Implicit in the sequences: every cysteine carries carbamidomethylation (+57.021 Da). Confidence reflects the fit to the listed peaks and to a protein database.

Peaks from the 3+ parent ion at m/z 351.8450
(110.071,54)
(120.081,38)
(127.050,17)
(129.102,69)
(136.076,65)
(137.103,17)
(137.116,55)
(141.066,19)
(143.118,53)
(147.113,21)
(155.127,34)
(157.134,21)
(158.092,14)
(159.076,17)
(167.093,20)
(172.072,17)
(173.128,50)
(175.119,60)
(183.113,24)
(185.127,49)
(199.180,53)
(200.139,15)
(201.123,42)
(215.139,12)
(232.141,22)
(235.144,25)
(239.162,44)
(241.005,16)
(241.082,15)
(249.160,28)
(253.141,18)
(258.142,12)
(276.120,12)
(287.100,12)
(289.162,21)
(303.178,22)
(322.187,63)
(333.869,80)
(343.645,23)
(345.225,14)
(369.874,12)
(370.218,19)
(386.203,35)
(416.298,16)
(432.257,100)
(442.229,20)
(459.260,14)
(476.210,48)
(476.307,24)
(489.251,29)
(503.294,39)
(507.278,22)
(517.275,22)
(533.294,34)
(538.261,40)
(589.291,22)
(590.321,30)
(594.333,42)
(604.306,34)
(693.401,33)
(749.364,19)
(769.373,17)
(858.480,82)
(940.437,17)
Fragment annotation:
y1 +K[Label:13C(6)15N(2)]	155.127
y3 +TN	370.218
y4 +H	507.278
y6 +DF	769.373
y8 +GN	940.437
y1-H2O	137.116
a2	143.118
immonium H	110.071
immonium F	120.081
Ranked matches:
1. LGNDFHTNK[Label:13C(6)15N(2)], fair, 75%
Precursor neutral mass: 1052.513 Da

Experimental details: Sample species: Homo sapiens. Conditions of this sample: strain: Jurkat T cells with heavy-labelled Raji B cells; material: PD-1-OST affinity-purified complexes from cell lysate; extract: Strep-Tactin affinity purification. Enzyme used for proteolysis: trypsin. These spectra were measured on Orbitrap Fusion Lumos. These are deconvoluted peaks, so an ion of higher charge, the precursor included, can appear at its 1+ m/z.